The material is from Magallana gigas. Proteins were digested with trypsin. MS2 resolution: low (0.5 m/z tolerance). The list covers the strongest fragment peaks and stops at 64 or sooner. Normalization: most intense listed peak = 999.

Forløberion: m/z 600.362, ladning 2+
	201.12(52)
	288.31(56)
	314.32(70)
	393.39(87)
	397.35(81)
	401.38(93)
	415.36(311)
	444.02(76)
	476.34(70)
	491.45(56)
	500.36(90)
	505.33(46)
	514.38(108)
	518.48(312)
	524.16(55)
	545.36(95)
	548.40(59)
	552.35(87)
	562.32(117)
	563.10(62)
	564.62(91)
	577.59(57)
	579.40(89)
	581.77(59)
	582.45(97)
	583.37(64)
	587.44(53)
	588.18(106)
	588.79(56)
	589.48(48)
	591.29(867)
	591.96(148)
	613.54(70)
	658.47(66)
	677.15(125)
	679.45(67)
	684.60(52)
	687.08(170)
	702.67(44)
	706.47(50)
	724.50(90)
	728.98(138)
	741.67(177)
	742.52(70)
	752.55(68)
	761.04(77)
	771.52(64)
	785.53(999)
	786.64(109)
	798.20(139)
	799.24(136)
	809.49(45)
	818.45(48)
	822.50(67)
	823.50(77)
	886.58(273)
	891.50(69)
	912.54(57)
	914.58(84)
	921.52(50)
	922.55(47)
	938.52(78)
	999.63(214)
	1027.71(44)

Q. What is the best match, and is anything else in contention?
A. {"SLLTPVIMLGR": 0.99}

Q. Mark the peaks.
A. y4 = 476.34, y5 = 589.48, y7 = 785.53, y7²⁺ = 393.39, y8 = 886.58, y9 = 999.63, y9²⁺ = 500.36, b2 = 201.12, b3 = 314.32, b4 = 415.36, b7 = 724.50, b4-H2O = 397.35, b7-H2O = 706.47, precursor-H2O²⁺ = 591.29, y7+i = 786.64

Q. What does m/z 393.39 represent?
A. The identity of the m/z 393.39 peak is y7²⁺: the last 7 residues (PVIMLGR), charge 2+.

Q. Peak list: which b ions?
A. b2, b3, b4 and b7.